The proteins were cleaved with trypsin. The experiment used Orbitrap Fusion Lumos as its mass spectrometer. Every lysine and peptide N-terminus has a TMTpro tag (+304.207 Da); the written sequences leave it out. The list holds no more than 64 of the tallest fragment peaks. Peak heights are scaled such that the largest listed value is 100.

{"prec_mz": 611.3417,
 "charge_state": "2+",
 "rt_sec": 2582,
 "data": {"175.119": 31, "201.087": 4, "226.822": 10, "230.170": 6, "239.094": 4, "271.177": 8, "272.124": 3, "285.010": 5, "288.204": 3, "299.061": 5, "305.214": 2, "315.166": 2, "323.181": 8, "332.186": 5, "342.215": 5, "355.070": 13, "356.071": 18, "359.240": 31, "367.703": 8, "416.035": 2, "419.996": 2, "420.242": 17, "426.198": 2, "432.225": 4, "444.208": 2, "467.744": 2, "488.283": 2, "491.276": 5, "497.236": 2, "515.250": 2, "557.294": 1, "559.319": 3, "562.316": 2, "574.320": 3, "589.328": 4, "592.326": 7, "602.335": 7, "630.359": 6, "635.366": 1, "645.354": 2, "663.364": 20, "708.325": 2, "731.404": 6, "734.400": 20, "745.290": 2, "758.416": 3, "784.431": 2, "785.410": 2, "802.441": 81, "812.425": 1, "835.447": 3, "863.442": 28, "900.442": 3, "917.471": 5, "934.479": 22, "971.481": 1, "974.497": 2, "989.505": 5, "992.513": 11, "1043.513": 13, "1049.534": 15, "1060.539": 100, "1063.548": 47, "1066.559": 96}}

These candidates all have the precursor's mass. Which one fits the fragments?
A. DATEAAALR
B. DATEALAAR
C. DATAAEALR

C, i.e. DATAAEALR. b and y ions with a match: 11 for A, 7 for B and 15 for C.

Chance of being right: 0.99
Labelled peaks: 175.119 = y1 | 201.087 = internal AE | 271.177 = y2-NH3 | 272.124 = internal AAE | 288.204 = y2 | 305.214 = intact tag | 315.166 = internal ATAA | 342.215 = y3-NH3 | 359.240 = y3 | 420.242 = b1 | 488.283 = y4 | 491.276 = b2 | 559.319 = y5 | 574.320 = b3-H2O | 592.326 = b3 | 602.335 = precursor-H2O++ | 630.359 = y6 | 635.366 = a4 | 645.354 = b4-H2O | 663.364 = b4 | 731.404 = y7 | 734.400 = b5 | 784.431 = y8-H2O | 785.410 = y8-NH3 | 802.441 = y8 | 835.447 = a6 | 863.442 = b6 | 934.479 = b7